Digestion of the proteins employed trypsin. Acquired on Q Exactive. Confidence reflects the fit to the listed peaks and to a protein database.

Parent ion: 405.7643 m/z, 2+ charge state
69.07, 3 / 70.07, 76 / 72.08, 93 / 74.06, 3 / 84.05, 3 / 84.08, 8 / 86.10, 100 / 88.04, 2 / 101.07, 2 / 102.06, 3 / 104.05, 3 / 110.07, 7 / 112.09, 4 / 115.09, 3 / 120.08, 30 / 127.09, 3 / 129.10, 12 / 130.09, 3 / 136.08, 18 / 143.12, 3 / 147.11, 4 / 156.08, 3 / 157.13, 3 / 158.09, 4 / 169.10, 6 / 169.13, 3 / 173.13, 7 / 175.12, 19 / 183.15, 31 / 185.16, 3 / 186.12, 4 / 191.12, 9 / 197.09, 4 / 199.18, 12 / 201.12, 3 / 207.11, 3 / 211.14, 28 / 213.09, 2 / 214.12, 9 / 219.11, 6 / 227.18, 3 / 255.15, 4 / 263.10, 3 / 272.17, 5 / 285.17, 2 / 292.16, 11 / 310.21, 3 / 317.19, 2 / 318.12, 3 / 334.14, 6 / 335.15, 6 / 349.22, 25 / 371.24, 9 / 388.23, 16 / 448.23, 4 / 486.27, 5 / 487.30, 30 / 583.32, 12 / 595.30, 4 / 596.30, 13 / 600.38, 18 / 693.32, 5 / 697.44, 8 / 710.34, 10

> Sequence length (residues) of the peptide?
Peptide length = 8 residues.

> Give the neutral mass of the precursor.
809.514 Da, which is the difference m/z − 1.00728 multiplied by 2.

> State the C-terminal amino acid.
R (arginine).

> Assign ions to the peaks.
* 175.12 = y1+
* 317.19 = y3+
* 388.23 = y4+
* 487.30 = y5+
* 600.38 = y6+
* 697.44 = y7+
* 349.22 = y7++
* 211.14 = b2+
* 158.09 = y1-NH3+
* 183.15 = a2+
* 214.12 = AAA internal
* 310.21 = PLV internal
* 70.07 = imm(P)
* 72.08 = imm(V)
* 86.10 = imm(L/I)
* 112.09 = imm(R-NH3)

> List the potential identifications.
IPLVAAAR
Reliability: high, 99%